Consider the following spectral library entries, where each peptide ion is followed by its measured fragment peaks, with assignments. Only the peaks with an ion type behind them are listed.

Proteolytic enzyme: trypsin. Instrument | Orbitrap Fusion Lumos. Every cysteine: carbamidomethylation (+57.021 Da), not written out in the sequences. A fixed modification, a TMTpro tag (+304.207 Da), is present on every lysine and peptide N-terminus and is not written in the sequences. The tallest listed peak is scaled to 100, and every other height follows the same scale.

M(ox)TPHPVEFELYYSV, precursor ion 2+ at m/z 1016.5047
peak_mz:1388.673 | ab:3 | label:b(9); peak_mz:1048.574 | ab:3 | label:b(7)-CH4SO; peak_mz:833.417 | ab:10 | label:b(11)^2+ 13C; peak_mz:832.919 | ab:7 | label:b(11)^2+; peak_mz:787.411 | ab:37 | label:b(4); peak_mz:751.387 | ab:29 | label:b(10)^2+; peak_mz:723.411 | ab:23 | label:b(4)-CH4SO; peak_mz:715.366 | ab:7 | label:internal-PVEFEL; peak_mz:695.347 | ab:100 | label:b(9)^2+ 13C; peak_mz:694.845 | ab:69 | label:b(9)^2+
peak_mz:630.826 | ab:25 | label:b(8)^2+ 13C; peak_mz:630.325 | ab:25 | label:b(8)^2+; peak_mz:602.279 | ab:10 | label:internal-PVEFE; peak_mz:556.790 | ab:38 | label:b(7)^2+; peak_mz:553.299 | ab:8 | label:b(2); peak_mz:547.787 | ab:3 | label:b(7)-H2O^2+; peak_mz:489.299 | ab:5 | label:b(2)-CH4SO; peak_mz:473.238 | ab:7 | label:internal-PVEF; peak_mz:452.250 | ab:5 | label:b(1); peak_mz:390.201 | ab:3 | label:internal-FEL
peak_mz:350.172 | ab:3 | label:y(3)-H2O; peak_mz:326.171 | ab:10 | label:internal-PVE; peak_mz:205.118 | ab:3 | label:y(2); peak_mz:136.076 | ab:8 | label:immonium Y
Estimated confidence: near certain, 99%

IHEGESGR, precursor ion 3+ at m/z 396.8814
peak_mz:771.338 | ab:16 | label:y(7); peak_mz:634.279 | ab:54 | label:y(6); peak_mz:616.268 | ab:13 | label:y(6)-H2O; peak_mz:555.357 | ab:10 | label:b(2); peak_mz:527.361 | ab:4 | label:a(2); peak_mz:505.236 | ab:62 | label:y(5); peak_mz:448.214 | ab:5 | label:y(4); peak_mz:430.203 | ab:2 | label:y(4)-H2O; peak_mz:418.298 | ab:100 | label:b(1); peak_mz:390.304 | ab:32 | label:a(1)
peak_mz:386.172 | ab:16 | label:y(7)^2+; peak_mz:371.214 | ab:5 | label:b(4)^2+; peak_mz:342.704 | ab:7 | label:b(3)^2+; peak_mz:319.172 | ab:23 | label:y(3); peak_mz:305.214 | ab:21 | label:cleaved tag; peak_mz:302.145 | ab:6 | label:y(3)-NH3; peak_mz:278.183 | ab:15 | label:b(2)^2+; peak_mz:267.108 | ab:6 | label:internal-HE; peak_mz:232.140 | ab:4 | label:y(2); peak_mz:175.119 | ab:8 | label:y(1)
peak_mz:158.092 | ab:7 | label:y(1)-NH3; peak_mz:110.071 | ab:57 | label:immonium H
Estimated confidence: near certain, 99%

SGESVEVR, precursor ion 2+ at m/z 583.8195
peak_mz:893.453 | ab:60 | label:b(6); peak_mz:865.454 | ab:8 | label:a(6); peak_mz:775.392 | ab:10 | label:y(7); peak_mz:764.411 | ab:27 | label:b(5); peak_mz:736.414 | ab:7 | label:a(5); peak_mz:665.342 | ab:38 | label:b(4); peak_mz:647.332 | ab:13 | label:b(4)-H2O; peak_mz:589.330 | ab:34 | label:y(5); peak_mz:578.311 | ab:14 | label:b(3); peak_mz:574.815 | ab:10 | label:parent-H2O^2+
peak_mz:403.230 | ab:5 | label:y(3); peak_mz:392.246 | ab:9 | label:b(1); peak_mz:305.214 | ab:9 | label:cleaved tag; peak_mz:274.187 | ab:100 | label:y(2); peak_mz:257.161 | ab:10 | label:y(2)-NH3; peak_mz:175.119 | ab:48 | label:y(1)
Estimated confidence: near certain, 99%

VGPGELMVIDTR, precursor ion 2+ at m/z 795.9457
peak_mz:1315.723 | ab:21 | label:b(10); peak_mz:1187.606 | ab:35 | label:y(11); peak_mz:1130.587 | ab:13 | label:y(10); peak_mz:1087.615 | ab:8 | label:b(8); peak_mz:988.544 | ab:9 | label:b(7); peak_mz:857.506 | ab:14 | label:b(6); peak_mz:744.419 | ab:11 | label:b(5); peak_mz:461.305 | ab:14 | label:b(2); peak_mz:404.282 | ab:35 | label:b(1); peak_mz:376.287 | ab:19 | label:a(1)
peak_mz:305.214 | ab:13 | label:cleaved tag; peak_mz:276.166 | ab:100 | label:y(2)
Estimated confidence: near certain, 99%

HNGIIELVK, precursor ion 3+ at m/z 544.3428
peak_mz:792.516 | ab:11 | label:y(4); peak_mz:726.420 | ab:17 | label:b(4); peak_mz:663.473 | ab:11 | label:y(3); peak_mz:613.336 | ab:16 | label:b(3); peak_mz:550.387 | ab:35 | label:y(2); peak_mz:484.775 | ab:11 | label:b(6)^2+; peak_mz:451.320 | ab:82 | label:y(1); peak_mz:442.272 | ab:19 | label:b(1); peak_mz:420.257 | ab:11 | label:b(5)^2+; peak_mz:363.714 | ab:22 | label:b(4)^2+
peak_mz:307.172 | ab:100 | label:b(3)^2+; peak_mz:305.215 | ab:38 | label:cleaved tag; peak_mz:278.661 | ab:23 | label:b(2)^2+; peak_mz:110.071 | ab:23 | label:immonium H
Estimated confidence: near certain, 99%